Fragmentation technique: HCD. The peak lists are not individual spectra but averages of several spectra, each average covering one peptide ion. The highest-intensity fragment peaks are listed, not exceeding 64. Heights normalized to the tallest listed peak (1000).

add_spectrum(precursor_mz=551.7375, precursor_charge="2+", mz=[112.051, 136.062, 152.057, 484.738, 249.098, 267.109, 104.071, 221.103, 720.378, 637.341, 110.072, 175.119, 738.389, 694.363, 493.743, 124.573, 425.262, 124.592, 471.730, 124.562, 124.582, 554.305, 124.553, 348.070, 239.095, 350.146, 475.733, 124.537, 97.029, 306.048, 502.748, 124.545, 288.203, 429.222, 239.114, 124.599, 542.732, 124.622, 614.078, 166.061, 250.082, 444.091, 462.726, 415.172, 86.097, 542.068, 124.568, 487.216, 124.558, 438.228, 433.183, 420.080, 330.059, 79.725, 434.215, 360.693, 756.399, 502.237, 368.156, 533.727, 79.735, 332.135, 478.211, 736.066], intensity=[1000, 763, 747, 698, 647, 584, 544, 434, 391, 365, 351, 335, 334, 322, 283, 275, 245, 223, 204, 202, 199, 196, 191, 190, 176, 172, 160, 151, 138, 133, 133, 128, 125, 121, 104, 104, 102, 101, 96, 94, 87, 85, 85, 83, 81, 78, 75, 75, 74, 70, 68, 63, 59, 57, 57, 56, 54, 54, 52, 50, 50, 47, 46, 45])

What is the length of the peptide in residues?
A total of 8 residues.

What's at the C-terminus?
Arginine, symbol R.

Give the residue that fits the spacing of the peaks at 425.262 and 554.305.
Taking the difference yields 129.043, in agreement with glutamate (E), residue mass 129.043.

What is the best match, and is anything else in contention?
EHTT[Phospho]EHLR [0.98]

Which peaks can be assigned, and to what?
{"b2-H2O": 249.098, "b2": 267.109, "y5-H3PO4": 637.341, "immonium H": 110.072, "y1": 175.119, "y6-H3PO4": 738.389, "y3": 425.262, "y4": 554.305, "b3-H2O": 350.146, "precursor-H3PO4++": 502.748, "y2": 288.203, "a2": 239.114, "precursor-H2O++": 542.732, "immonium L/I": 86.097, "y7++": 487.216, "y7-H3PO4++": 438.228, "b3": 368.156, "y7-H2O++": 478.211}

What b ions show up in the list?
b2 and b3.